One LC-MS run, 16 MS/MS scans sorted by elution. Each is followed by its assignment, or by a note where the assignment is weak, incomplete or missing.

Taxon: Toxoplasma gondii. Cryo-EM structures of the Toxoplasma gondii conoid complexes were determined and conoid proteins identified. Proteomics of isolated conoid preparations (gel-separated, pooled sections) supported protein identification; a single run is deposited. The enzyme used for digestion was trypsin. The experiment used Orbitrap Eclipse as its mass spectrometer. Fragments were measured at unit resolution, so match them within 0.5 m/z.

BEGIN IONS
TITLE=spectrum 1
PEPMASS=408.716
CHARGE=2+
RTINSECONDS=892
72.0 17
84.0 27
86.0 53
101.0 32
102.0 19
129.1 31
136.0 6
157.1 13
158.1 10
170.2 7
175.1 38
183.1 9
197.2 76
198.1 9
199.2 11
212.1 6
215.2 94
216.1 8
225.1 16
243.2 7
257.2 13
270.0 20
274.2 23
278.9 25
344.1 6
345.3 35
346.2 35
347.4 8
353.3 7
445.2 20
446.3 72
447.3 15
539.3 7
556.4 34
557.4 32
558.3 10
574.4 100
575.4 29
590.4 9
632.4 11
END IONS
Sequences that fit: no peptide assigned

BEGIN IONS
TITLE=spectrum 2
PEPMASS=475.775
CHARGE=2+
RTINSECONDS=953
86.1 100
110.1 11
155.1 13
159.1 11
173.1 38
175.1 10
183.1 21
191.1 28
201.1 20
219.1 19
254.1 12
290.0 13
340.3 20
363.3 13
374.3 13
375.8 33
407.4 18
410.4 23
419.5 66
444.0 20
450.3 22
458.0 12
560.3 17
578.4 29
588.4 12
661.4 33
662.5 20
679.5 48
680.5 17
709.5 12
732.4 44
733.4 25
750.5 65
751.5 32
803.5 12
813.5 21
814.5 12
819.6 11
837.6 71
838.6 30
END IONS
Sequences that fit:
1. LSATQFRK (0.90)
PTMs: none | Calculated monoisotopic mass: 949.5345 Da | Bond coverage: 5 of 7
Assigned peaks: 173.1: a2, 183.1: b2-H2O, 201.1: b2, 290.0: y4 2+, 340.3: y5 2+, 375.8: y6 2+, 410.4: y7-H2O 2+, 419.5: y7 2+, 450.3: y3, 578.4: y4, 679.5: y5, 680.5: y5 isotope, 750.5: y6, 751.5: y6 isotope, 819.6: y7-H2O, 837.6: y7, 838.6: y7 isotope

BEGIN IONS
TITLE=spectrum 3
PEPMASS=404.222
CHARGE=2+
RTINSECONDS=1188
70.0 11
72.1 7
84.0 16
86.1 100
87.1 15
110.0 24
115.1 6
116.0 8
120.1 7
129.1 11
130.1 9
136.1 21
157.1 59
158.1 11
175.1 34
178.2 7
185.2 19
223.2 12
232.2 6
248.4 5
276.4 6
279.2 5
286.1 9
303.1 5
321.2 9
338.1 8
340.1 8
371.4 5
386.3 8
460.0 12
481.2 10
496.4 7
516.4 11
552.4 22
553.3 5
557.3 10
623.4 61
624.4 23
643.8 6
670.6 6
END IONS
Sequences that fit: not identified

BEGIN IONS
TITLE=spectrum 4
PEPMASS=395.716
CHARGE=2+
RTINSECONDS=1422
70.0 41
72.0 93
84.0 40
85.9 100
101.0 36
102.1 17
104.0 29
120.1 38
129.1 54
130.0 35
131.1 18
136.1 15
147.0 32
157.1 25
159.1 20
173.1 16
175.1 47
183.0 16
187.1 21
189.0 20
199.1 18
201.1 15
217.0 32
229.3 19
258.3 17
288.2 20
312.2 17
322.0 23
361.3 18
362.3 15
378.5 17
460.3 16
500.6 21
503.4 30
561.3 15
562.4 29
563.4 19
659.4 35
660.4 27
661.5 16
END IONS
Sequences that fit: no peptide assigned

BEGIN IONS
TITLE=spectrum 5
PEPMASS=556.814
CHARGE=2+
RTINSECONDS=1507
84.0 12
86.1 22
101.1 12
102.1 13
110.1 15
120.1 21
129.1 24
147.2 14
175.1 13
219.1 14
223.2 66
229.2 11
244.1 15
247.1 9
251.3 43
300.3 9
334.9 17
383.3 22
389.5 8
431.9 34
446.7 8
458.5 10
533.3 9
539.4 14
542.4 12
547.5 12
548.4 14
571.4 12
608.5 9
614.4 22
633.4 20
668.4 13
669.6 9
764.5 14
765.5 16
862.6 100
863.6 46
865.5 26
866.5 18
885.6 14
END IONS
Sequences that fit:
1. HIPPPPGLER (0.90)
PTMs: none | Calculated monoisotopic mass: 1111.6138 Da | Bond coverage: 5 of 9
Assigned peaks: 86.1: immonium L/I, 175.1: y1, 223.2: a2, 251.3: b2, 334.9: y6 2+, 383.3: y7 2+, 431.9: y8 2+, 542.4: b5, 571.4: y5, 668.4: y6, 765.5: y7, 862.6: y8, 863.6: y8 isotope

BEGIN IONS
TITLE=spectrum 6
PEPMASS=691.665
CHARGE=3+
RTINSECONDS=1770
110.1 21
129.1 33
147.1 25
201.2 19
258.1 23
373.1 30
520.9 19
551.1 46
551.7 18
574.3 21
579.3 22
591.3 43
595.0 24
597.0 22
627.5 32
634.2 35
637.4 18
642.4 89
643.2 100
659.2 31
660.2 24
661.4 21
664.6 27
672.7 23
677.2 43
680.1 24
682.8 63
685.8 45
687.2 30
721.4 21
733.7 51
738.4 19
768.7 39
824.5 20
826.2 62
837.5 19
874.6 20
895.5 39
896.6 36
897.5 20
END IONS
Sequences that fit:
1. QM[+15.9949]M[+15.9949]NALAYFHSQHVVHK (0.30)
Assigned peaks: 110.1: immonium H, 129.1: y1-H2O, 147.1: y1, 258.1: b2-H2O, 551.7: b9 2+, 677.2: y11 2+, 685.8: precursor-H2O 3+, 721.4: b6, 733.7: y12 2+, 826.2: y14 2+, 895.5: b15 2+

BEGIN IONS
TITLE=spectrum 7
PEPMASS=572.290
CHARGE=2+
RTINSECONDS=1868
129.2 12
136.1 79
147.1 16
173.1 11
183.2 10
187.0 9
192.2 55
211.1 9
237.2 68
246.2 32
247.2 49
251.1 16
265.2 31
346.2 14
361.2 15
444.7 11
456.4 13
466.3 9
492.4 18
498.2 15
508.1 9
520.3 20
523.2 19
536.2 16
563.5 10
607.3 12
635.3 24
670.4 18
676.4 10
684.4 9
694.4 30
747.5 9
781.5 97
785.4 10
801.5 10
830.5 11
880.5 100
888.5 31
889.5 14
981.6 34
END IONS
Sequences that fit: unidentified

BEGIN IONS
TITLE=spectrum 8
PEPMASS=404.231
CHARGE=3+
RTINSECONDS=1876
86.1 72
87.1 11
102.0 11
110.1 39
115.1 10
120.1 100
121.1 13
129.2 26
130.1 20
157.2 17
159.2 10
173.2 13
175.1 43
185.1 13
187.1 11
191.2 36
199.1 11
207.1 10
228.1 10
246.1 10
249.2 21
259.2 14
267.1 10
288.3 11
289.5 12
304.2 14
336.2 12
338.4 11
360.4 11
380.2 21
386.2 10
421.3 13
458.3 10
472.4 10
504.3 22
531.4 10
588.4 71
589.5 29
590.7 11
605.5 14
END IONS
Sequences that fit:
1. IEHLLTTVER (0.85)
PTMs: none | Calculated monoisotopic mass: 1209.6717 Da | Bond coverage: 5 of 9
Assigned peaks: 86.1: immonium L/I, 110.1: immonium H, 175.1: y1, 304.2: y2, 380.2: b3, 386.2: y3-NH3, 504.3: y4, 605.5: y5

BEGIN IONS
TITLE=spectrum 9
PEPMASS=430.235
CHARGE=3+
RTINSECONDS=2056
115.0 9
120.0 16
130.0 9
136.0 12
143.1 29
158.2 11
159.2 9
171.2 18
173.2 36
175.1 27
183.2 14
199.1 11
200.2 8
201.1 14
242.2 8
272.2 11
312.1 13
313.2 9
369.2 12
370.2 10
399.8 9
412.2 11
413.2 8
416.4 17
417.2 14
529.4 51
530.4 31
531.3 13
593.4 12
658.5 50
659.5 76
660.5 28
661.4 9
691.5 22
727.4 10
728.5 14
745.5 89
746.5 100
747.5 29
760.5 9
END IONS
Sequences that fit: no confident match

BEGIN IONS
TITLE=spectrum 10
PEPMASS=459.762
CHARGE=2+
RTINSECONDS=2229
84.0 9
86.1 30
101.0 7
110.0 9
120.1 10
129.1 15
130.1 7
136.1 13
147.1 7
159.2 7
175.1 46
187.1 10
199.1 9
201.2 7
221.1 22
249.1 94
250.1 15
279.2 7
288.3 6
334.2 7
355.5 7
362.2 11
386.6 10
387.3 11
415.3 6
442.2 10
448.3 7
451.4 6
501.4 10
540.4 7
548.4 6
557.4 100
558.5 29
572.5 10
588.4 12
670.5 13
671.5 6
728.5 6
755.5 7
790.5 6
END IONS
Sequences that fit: unknown

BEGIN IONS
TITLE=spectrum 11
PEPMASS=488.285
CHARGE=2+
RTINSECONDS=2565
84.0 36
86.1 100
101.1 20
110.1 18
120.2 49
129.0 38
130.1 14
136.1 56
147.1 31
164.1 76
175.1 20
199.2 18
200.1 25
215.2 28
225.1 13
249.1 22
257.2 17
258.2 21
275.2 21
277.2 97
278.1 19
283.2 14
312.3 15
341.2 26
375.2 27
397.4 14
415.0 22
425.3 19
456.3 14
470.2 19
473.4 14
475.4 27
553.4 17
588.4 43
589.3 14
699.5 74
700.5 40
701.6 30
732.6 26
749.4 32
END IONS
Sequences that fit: not identified

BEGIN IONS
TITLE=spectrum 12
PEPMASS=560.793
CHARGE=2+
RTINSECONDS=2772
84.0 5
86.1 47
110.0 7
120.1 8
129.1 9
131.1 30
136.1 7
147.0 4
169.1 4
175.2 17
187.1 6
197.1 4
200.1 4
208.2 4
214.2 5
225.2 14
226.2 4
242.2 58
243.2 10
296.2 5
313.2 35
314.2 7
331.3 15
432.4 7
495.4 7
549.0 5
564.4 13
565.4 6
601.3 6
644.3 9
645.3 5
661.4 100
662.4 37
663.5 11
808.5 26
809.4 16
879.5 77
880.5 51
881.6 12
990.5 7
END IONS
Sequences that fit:
1. LQAFPPYER (0.90)
PTMs: none | Calculated monoisotopic mass: 1119.5713 Da | Bond coverage: 5 of 8
Assigned peaks: 120.1: immonium F, 136.1: immonium Y, 175.2: y1, 214.2: a2, 225.2: b2-NH3, 242.2: b2, 296.2: b3-NH3, 313.2: b3, 331.3: y5 2+, 432.4: a4, 495.4: y8-H2O 2+, 564.4: y4, 565.4: y4 isotope, 644.3: y5-NH3, 645.3: y5-NH3 isotope, 661.4: y5, 662.4: y5 isotope, 808.5: y6, 809.4: y6 isotope, 879.5: y7, 880.5: y7 isotope, 990.5: y8-NH3

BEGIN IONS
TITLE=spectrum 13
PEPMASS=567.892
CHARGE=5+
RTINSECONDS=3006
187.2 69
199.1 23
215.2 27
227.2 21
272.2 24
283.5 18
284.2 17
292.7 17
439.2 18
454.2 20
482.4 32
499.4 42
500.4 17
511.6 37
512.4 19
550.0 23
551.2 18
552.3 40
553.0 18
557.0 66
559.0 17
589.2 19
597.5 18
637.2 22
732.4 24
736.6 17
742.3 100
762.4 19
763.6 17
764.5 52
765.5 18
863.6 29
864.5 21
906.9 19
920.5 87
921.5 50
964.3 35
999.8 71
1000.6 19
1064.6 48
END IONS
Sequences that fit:
1. QKEIIPEADESVRPQHSEPLTFER (0.90)
PTMs: none | Calculated monoisotopic mass: 2834.4199 Da | Bond coverage: 6 of 23
Assigned peaks: 482.4: b4-NH3, 499.4: b4 or b13 3+, 552.3: y4, 742.3: y19 3+, 762.4: y6, 906.9: y15 2+, 920.5: b16-H2O 2+, 964.3: y16 2+, 999.8: y17 2+

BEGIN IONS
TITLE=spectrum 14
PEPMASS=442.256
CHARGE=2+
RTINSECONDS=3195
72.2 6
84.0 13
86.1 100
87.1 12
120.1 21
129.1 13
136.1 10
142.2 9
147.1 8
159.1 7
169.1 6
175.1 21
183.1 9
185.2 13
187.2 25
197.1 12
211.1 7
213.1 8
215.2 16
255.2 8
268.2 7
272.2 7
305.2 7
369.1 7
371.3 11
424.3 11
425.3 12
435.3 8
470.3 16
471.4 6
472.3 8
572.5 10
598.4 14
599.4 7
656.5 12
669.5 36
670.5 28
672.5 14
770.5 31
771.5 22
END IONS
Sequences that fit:
1. ITAYLFR (0.90)
PTMs: none | Calculated monoisotopic mass: 882.4963 Da | Bond coverage: 5 of 6
Assigned peaks: 120.1: immonium F, 136.1: immonium Y, 175.1: y1, 187.2: a2, 197.1: b2-H2O, 215.2: b2, 268.2: b3-H2O, 305.2: y2-NH3, 435.3: y3, 598.4: y4, 599.4: y4 isotope, 669.5: y5, 770.5: y6

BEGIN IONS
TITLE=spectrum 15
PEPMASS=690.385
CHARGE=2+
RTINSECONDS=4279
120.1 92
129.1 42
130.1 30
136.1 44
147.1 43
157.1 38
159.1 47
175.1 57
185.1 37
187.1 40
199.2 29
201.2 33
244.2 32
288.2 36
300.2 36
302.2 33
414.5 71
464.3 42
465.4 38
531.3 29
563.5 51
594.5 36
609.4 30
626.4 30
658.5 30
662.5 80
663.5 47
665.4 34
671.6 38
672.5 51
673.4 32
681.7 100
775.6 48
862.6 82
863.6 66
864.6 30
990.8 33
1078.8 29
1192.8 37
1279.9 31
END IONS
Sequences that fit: none found

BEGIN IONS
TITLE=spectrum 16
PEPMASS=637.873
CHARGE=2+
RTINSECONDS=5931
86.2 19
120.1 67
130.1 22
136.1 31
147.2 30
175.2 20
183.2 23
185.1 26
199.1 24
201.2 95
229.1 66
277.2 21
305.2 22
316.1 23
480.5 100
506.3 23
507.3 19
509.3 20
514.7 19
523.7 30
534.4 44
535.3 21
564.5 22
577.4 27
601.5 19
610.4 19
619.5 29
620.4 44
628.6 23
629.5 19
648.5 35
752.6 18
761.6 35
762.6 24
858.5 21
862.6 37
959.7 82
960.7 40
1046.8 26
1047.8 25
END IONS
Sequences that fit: no peptide assigned